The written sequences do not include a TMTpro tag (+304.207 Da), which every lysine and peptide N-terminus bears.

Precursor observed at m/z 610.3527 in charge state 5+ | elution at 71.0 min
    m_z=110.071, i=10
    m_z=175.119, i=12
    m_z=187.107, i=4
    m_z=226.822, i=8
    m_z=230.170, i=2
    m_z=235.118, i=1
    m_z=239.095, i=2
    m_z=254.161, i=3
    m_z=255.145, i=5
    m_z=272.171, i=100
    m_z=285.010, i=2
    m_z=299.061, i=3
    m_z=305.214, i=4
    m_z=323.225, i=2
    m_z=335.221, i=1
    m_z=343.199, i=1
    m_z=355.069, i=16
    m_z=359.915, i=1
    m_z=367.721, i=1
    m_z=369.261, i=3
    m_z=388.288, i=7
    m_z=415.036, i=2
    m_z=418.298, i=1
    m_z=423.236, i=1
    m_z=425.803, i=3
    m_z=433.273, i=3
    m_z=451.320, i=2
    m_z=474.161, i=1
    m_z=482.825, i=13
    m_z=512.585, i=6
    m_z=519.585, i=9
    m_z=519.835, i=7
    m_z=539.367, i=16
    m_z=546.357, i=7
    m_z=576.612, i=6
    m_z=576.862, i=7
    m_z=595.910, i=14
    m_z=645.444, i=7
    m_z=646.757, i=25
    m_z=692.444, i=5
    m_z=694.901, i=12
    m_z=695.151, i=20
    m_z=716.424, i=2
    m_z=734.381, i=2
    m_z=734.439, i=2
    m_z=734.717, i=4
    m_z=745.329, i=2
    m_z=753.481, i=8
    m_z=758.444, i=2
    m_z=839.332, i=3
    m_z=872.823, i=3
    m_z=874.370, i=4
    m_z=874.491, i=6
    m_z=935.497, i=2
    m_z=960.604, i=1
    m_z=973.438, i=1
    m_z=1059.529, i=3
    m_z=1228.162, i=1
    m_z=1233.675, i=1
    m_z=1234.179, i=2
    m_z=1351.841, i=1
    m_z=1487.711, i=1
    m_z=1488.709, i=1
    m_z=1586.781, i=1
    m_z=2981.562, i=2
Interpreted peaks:
y(1) +R: 175.119
y(2) +P: 272.171
y(6): 745.329
y(7) +E: 874.370
y(8) +V: 973.438
b(1)^2 +K: 369.261
b(2)^2 +L: 425.803
b(3)^2 +N: 482.825
b(4)^2 +L: 539.367
b(5)^2 +L: 595.910
b(6)^2 +V: 645.444
b(8)^2 +TD: 753.481
b(9)^3 +K: 646.757
b(10)^3 +H: 692.444
y(2)-H2O: 254.161
y(2)-NH3: 255.145
int. GWDD: 474.161
imm H: 110.071
tag ion: 305.214
Top hit: KLNLLVTDKHVEGWDDPR
Reliability: almost certain
Molecular formula: C119[13C]21H226N30[15N]6O38
Monoisotopic mass: 3046.7385 Da
Error: -3.7 ppm
Explained intensity: 57%
Backbone bonds with an ion: 13 of 17
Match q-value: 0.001
Neutral mass: 3046.727 Da
Order taken from the database: T7-D8, G13-D16

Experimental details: The sample was digested using trypsin. Measurements were performed with Orbitrap Fusion Lumos as the instrument.